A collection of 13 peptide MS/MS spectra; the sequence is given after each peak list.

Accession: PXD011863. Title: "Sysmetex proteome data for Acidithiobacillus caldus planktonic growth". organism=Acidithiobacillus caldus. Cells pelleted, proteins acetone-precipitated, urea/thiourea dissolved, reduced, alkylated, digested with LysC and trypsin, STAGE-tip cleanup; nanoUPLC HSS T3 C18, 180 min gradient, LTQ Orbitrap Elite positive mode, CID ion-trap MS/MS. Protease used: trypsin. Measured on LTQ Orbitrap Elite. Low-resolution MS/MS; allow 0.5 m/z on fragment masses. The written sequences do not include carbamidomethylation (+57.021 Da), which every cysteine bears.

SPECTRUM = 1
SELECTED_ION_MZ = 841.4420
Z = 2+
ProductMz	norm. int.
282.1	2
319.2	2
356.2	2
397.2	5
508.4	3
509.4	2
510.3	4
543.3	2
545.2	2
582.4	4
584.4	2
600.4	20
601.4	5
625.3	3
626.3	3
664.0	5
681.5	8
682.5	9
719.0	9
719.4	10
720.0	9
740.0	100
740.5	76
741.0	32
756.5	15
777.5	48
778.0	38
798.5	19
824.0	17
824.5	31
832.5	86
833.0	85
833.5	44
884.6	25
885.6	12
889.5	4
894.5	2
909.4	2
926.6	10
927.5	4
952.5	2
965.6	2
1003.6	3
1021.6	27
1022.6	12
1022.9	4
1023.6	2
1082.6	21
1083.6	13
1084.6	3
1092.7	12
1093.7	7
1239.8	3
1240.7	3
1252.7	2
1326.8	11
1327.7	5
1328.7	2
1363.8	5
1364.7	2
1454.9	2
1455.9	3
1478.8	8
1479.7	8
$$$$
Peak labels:
ion	m/z
y3 +DGK	319.2
y6 +PAL	600.4
y7 +R	756.5
y9 +GA	884.6
y10 +H	1021.6
y11 +A	1092.7
y12 +F	1239.8
y13 +S	1326.8
y13++	664.0
y14 +Q	1454.9
b3 +VQQ	356.2
b7	798.5
b9 +GA	926.6
b10 +R	1082.6
b13 +PAL	1363.8
b13++	682.5
b14 +D	1478.8
b14++	740.0
y6-H2O	582.4
y10-H2O	1003.6
y14-H2O++	719.0
b9-NH3	909.4
precursor-H2O++	832.5
y6 M+1	601.4
y9 M+1	885.6
b9 M+1	927.5
y10 M+1	1022.6
b10 M+1	1083.6
y11 M+1	1093.7
y12 M+1	1240.7
y13 M+1	1327.7
b13 M+1	1364.7
b14 M+1	1479.7
Candidates, best first: {"VQQSFAHGARPALDGK": 0.99}
Precursor error: -0.1 ppm; Explained intensity: 51%; Bond coverage: 10 of 15; Order taken from the database: V1-Q2, G8-A9, P11-L13, G15-K16

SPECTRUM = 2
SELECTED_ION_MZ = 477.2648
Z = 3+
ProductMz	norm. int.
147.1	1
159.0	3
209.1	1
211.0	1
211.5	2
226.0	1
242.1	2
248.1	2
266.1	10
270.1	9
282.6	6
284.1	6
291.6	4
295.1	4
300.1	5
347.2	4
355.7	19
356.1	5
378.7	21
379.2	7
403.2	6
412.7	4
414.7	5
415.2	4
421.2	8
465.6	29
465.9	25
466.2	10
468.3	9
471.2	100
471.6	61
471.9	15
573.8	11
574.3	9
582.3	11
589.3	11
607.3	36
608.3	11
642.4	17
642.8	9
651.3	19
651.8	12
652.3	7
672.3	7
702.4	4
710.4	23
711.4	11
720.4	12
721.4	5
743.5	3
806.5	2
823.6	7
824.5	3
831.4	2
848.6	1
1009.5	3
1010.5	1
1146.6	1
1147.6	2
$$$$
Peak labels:
ion	m/z
y1 +K	147.1
y2 +H	284.1
y3 +H	421.2
y4 +W	607.3
y5 +L	720.4
b2 +RI	270.1
b4 +PT	468.3
b5 +N	582.3
b5++	291.6
b6 +Q	710.4
b6++	355.7
b7 +L	823.6
b7++	412.7
b8 +W	1009.5
b9 +H	1146.6
b9++	573.8
b10++ +H	642.4
y2-H2O	266.1
y4-H2O	589.3
y6-NH3	831.4
b5-H2O++	282.6
a2	242.1
precursor-H2O+++	471.2
W immonium	159.0
y4 M+1	608.3
b6 M+1	711.4
y5 M+1	721.4
b7 M+1	824.5
b8 M+1	1010.5
Candidates, best first: {"RIPTNQLWHHK": 0.99}
Precursor error: -0.9 ppm; Explained intensity: 55%; Bond coverage: 8 of 10; Order taken from the database: R1-I2, P3-T4

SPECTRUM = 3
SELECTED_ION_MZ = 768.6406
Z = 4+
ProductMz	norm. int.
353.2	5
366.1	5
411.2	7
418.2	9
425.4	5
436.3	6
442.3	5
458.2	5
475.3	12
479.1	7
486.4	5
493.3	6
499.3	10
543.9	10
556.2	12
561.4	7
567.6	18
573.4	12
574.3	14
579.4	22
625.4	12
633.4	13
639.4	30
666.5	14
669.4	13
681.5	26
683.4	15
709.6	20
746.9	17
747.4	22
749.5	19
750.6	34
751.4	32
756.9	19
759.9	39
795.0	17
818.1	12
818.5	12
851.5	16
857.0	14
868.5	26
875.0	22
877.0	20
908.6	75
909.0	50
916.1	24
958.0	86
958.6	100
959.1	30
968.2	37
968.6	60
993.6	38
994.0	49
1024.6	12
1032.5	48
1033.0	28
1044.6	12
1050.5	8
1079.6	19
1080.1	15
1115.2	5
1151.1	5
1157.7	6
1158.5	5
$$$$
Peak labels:
ion	m/z
y15++	908.6
y16++ +V	958.0
y16+++	639.4
y17++ +A	993.6
y23+++	877.0
y26+++ +TTA	968.2
b6	573.4
b12	1157.7
b15++ +VDE	750.6
y4-NH3	486.4
b12 M+1	1158.5
Candidates, best first: {"GITTAESLAELAVDELCELVDIEPERAK": 0.90}
Precursor error: -1.5 ppm; Explained intensity: 26%; Bond coverage: 7 of 27; Order taken from the database: G1-I2, T3-A5, S7-L11, D14-E15, L16-K28

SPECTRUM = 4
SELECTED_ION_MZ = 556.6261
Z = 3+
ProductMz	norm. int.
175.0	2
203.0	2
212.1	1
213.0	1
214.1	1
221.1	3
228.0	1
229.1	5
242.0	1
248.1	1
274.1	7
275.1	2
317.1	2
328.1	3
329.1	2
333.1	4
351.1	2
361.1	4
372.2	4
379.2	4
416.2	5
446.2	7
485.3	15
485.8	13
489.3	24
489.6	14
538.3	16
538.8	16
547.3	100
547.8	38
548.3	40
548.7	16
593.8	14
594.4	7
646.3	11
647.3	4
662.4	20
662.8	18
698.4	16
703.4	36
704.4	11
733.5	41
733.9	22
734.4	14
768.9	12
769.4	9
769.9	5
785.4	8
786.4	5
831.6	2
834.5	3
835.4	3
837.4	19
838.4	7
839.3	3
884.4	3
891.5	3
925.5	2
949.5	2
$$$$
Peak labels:
ion	m/z
y3 +ASR	333.1
y4 +L	446.2
y6 +EA	646.3
y7 +G	703.4
y8 +K	831.6
y8++	416.2
y12++	593.8
y13++ +H	662.4
y15++ +AA	733.5
y15+++	489.3
y16++ +A	768.9
b3 +MAA	274.1
b9	837.4
y6 M+1	647.3
y7 M+1	704.4
b9 M+1	838.4
Candidates, best first: {"MAAAHAGQVKGEALASR": 0.99}
Precursor error: -0.5 ppm; Explained intensity: 34%; Bond coverage: 10 of 16; Order taken from the database: A6-V9, E12-A13, A15-R17

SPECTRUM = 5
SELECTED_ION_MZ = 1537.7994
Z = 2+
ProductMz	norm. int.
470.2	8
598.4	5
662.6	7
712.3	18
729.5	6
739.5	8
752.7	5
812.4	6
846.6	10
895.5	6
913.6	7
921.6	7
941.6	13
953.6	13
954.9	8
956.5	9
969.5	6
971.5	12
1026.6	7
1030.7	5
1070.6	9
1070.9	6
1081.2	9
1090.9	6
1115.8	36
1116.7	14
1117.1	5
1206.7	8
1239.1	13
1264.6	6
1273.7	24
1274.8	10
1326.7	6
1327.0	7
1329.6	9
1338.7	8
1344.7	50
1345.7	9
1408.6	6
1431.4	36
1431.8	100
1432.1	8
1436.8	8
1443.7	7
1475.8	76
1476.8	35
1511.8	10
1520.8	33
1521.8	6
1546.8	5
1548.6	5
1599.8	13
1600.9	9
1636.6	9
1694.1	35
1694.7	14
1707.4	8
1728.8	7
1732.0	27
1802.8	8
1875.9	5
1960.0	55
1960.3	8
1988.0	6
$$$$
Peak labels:
ion	m/z
y10	1115.8
y12 +GT	1273.7
y13 +A	1344.7
y14 +M	1475.8
y15 +A	1546.8
y16 +F	1694.1
y27++	1431.4
b9	941.6
b10 +E	1070.6
b15	1599.8
b19	1960.0
y13-H2O	1326.7
y14-H2O++	729.5
y19-NH3	1988.0
b12-H2O	1264.6
b14-NH3	1511.8
a9	913.6
y10 M+1	1116.7
y12 M+1	1274.8
y13 M+1	1345.7
y14 M+1	1476.8
b15 M+1	1600.9
Candidates, best first: {"NVPLISGFIEPDVFAMAGTPAEIYNPALK": 0.90}
Precursor error: +0.3 ppm; Explained intensity: 50%; Bond coverage: 9 of 28; Order taken from the database: N1-V2, P3-I9, P11-V13, G18-T19, P20-K29

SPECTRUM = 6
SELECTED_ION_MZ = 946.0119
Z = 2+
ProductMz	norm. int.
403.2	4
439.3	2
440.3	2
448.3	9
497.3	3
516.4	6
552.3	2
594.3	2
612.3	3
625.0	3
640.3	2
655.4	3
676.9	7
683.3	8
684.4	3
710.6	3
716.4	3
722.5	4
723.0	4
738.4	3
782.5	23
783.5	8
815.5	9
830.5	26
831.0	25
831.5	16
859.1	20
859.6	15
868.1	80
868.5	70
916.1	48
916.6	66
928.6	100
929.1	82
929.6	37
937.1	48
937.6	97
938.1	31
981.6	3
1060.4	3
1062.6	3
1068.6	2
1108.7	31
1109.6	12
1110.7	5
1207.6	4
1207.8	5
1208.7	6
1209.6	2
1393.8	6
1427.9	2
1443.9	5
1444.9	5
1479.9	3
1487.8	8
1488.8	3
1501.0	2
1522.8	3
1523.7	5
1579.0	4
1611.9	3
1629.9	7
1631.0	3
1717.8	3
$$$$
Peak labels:
ion	m/z
y4	448.3
y10	1068.6
y14	1479.9
y15 +V	1579.0
y16++ +R	868.1
b6	710.6
b9 +LTG	981.6
b13	1443.9
b14 +G	1501.0
b15 +E	1629.9
b15++	815.5
y16-NH3	1717.8
b15-H2O	1611.9
a4	497.3
b16++ or y16-H2O++	859.1
precursor-H2O++	937.1
b13 M+1	1444.9
b15 M+1	1631.0
Candidates, best first: {"RRVLANLTGYGLEGESR": 0.99}
Precursor error: +1.1 ppm; Explained intensity: 21%; Bond coverage: 9 of 16; Order taken from the database: L4-N6, T8-G9, Y10-E13, S16-R17

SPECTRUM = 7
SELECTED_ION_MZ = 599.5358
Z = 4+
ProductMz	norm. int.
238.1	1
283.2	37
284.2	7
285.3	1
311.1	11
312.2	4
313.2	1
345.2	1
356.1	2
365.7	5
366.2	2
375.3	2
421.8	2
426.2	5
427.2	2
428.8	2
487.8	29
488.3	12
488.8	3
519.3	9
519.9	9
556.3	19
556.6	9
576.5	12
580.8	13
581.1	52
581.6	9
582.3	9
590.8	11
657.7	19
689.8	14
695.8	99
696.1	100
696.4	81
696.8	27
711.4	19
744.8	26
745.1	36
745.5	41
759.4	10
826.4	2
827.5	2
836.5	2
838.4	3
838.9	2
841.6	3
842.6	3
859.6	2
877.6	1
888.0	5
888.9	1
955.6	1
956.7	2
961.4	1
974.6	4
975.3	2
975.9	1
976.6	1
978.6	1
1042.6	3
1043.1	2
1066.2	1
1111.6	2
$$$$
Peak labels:
ion	m/z
y8	974.6
y8++	487.8
y9++ +H	556.3
y15+++	590.8
y17+++ +TV	657.7
y18+++ +D	696.1
y19+++ +F	745.1
b2 +YF	311.1
b3 +D	426.2
b12++	711.4
b17++	1042.6
b10-H2O++	576.5
a2	283.2
b3 M+1	427.2
Candidates, best first: {"YFDTVSGKRDDHPEWLHHVG": 0.90}
Precursor error: -0.0 ppm; Explained intensity: 38%; Bond coverage: 7 of 19; Order taken from the database: T4-V5, S6-D11, P13-H17, H18-G20

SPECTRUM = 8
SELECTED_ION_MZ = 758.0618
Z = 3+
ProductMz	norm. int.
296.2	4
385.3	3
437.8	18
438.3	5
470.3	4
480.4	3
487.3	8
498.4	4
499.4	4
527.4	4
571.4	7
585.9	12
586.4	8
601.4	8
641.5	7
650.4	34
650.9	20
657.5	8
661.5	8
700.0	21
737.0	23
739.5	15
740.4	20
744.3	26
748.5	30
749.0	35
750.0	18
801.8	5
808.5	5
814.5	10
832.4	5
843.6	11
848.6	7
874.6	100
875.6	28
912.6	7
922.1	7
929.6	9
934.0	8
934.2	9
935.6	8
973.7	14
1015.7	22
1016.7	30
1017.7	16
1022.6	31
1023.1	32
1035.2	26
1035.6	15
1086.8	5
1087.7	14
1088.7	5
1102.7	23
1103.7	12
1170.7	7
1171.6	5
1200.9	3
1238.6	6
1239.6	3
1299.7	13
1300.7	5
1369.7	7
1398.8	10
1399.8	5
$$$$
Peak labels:
ion	m/z
y8	874.6
y8++	437.8
y9 +V	973.7
y9++	487.3
y10 +E	1102.7
y11++ +V	601.4
b5	571.4
b8 +GGE	814.5
b11 +QEV	1170.7
b11++	585.9
b12 +E	1299.7
b12++	650.4
b13 +V	1398.8
b13++	700.0
b14++ +P	748.5
b16++ +EA	848.6
b17++ +F	922.1
b19++ +LL	1035.2
b10-H2O++	527.4
b12-H2O++	641.5
b14-H2O++	739.5
y8 M+1	875.6
y10 M+1	1103.7
b11 M+1	1171.6
b12 M+1	1300.7
b13 M+1	1399.8
Candidates, best first: {"QLSELGGEQEVEVPEAFLLGK": 0.90}
Precursor error: +0.1 ppm; Explained intensity: 49%; Bond coverage: 10 of 20; Order taken from the database: Q1-L5, G6-E8, Q9-E10, E15-A16, G20-K21

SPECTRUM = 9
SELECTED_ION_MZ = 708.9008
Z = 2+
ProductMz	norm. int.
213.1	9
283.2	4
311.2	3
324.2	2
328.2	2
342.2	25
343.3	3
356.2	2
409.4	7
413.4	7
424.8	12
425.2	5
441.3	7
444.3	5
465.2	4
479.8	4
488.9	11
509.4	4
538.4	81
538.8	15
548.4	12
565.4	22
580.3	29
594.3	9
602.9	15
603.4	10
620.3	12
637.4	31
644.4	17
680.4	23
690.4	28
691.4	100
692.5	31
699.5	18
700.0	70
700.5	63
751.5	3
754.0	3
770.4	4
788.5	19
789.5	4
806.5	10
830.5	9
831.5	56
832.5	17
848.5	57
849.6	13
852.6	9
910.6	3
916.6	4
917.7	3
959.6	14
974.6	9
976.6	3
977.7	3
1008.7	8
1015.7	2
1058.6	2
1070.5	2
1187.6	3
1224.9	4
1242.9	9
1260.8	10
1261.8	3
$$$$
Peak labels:
ion	m/z
y3 +FSR	409.4
y4 +R	565.4
y6 +GE	751.5
y7 +P	848.5
y7++	424.8
y8 +K	976.6
y8++	488.9
y9++ +V	538.4
y10++ +E	602.9
b2 +LV	213.1
b3 +E	342.2
b4 +V	441.3
b8	852.6
b9 +R	1008.7
b11 +FS	1242.9
y4-NH3	548.4
y7-H2O	830.5
y7-NH3	831.5
y8-NH3	959.6
y9-NH3	1058.6
y10-NH3	1187.6
b3-H2O	324.2
b11-H2O	1224.9
a4	413.4
precursor-H2O++	700.0
y7-NH3 M+1	832.5
y7 M+1	849.6
Candidates, best first: {"LVEVKPGERFSR": 0.99}
Precursor error: -1.0 ppm; Explained intensity: 49%; Bond coverage: 8 of 11; Order taken from the database: L1-V2, G7-E8, F10-S11

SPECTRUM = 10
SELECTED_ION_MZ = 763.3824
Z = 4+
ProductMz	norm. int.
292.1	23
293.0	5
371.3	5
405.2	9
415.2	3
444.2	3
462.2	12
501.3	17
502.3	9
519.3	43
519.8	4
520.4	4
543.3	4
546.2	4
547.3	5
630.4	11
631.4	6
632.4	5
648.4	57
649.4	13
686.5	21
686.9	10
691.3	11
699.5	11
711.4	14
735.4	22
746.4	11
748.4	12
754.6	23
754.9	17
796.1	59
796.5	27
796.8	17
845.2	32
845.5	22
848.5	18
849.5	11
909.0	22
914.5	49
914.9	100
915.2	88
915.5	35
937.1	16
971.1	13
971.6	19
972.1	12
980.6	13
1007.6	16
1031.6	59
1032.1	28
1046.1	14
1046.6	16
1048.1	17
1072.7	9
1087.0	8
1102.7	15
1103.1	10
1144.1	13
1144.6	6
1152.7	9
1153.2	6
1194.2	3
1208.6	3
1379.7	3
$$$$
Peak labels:
ion	m/z
y3 +TER	405.2
y4 +G	462.2
y5 +G	519.3
y6 +E	648.4
y8 +TV	848.5
y14++	754.6
b2 +YQ	292.1
b5 +PQL	630.4
b9++	543.3
b20++	1152.7
y4-H2O	444.2
y5-H2O	501.3
b3-H2O	371.3
b17-H2O++	971.1
y6 M+1	649.4
y8 M+1	849.5
Candidates, best first: {"YQPQLDALRETVESLQSMLTVEGGTER": 0.90}
Precursor error: -0.7 ppm; Explained intensity: 23%; Bond coverage: 10 of 26; Order taken from the database: Y1-Q2, P3-L5, D6-R9, E10-E13, S14-L19, T25-R27

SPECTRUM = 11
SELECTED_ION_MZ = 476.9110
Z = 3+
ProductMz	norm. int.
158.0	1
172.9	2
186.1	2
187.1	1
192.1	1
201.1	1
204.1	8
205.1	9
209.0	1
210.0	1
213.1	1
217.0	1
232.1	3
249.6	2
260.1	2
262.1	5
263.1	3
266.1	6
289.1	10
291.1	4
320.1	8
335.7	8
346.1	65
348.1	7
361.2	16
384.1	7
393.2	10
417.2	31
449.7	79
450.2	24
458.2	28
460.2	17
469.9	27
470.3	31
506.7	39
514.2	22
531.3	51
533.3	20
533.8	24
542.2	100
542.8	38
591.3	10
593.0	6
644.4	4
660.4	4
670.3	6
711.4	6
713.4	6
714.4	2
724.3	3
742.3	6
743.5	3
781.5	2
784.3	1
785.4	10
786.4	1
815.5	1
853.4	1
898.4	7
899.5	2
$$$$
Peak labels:
ion	m/z
y2 +GR	232.1
y3 +G	289.1
y4 +G	346.1
y5 +A	417.2
y6 +N	531.3
y6++	266.1
y7 +L	644.4
y13+++	458.2
b6	670.3
b6++	335.7
b7 +D	785.4
b7++	393.2
b8 +L	898.4
b8++	449.7
b9++ +N	506.7
b10++ +A	542.2
y6-NH3	514.2
y8-NH3	742.3
b7-H2O++	384.1
b10-H2O++	533.3
b7 M+1	786.4
b8 M+1	899.5
Candidates, best first: {"GRVEVEDLNAGGGR": 0.99}
Precursor error: -0.4 ppm; Explained intensity: 64%; Bond coverage: 8 of 13; Order taken from the database: R2-E6, G13-R14

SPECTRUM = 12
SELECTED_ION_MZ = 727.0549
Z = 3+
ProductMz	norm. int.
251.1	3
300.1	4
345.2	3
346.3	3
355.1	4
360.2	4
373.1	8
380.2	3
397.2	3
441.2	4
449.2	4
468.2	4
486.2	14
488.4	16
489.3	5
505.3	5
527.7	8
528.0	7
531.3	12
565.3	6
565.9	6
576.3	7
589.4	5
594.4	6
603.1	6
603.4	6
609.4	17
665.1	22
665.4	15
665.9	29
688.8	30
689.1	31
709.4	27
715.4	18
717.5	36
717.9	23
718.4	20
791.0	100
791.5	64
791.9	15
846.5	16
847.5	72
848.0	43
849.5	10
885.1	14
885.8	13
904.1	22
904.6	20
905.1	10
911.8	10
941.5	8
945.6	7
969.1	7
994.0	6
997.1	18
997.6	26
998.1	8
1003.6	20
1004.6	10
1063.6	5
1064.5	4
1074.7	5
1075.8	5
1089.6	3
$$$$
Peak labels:
ion	m/z
y4	488.4
y5 +D	603.4
y6++ +R	380.2
y11++	609.4
y12++ +L	665.9
y14++ +HL	791.0
y15++ +I	847.5
y16++ +L	904.1
y18++ +GE	997.1
y18+++	665.1
y19+++ +A	689.1
b4	373.1
b5 +L	486.2
b8 +IHL	849.5
b16++	846.5
b4-H2O	355.1
b5-H2O	468.2
y4 M+1	489.3
Candidates, best first: {"DAGELIHLLAQGSDRDTVLR": 0.90}
Precursor error: +1.6 ppm; Explained intensity: 41%; Bond coverage: 10 of 19; Order taken from the database: G3-E4, H7-L8, A10-D14, T17-R20

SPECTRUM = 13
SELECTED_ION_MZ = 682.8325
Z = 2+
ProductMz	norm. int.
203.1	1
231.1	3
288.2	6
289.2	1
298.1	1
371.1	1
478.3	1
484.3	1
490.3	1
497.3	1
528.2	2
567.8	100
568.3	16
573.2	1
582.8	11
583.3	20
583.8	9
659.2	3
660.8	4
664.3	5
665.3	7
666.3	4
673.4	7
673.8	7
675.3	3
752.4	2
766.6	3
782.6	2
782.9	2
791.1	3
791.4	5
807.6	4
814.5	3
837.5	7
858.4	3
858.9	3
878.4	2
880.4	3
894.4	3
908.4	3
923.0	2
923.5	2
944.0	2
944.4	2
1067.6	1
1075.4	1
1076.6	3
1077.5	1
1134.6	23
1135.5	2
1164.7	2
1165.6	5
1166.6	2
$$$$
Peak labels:
ion	m/z
y4	490.3
y7 +FSL	837.5
y8 +A	908.4
y10 +PE	1134.6
y10++	567.8
b2 +TE	231.1
b5 +PEA	528.2
b6 +F	675.3
y6-NH3	673.4
b8-NH3	858.4
precursor-H2O++	673.8
y10 M+1	1135.5
Candidates, best first: {"TEPEAFSLDDLK": 0.90}
Precursor error: -0.2 ppm; Explained intensity: 52%; Bond coverage: 5 of 11; Order taken from the database: T1-E2, P3-E4, S7-L8, D9-K12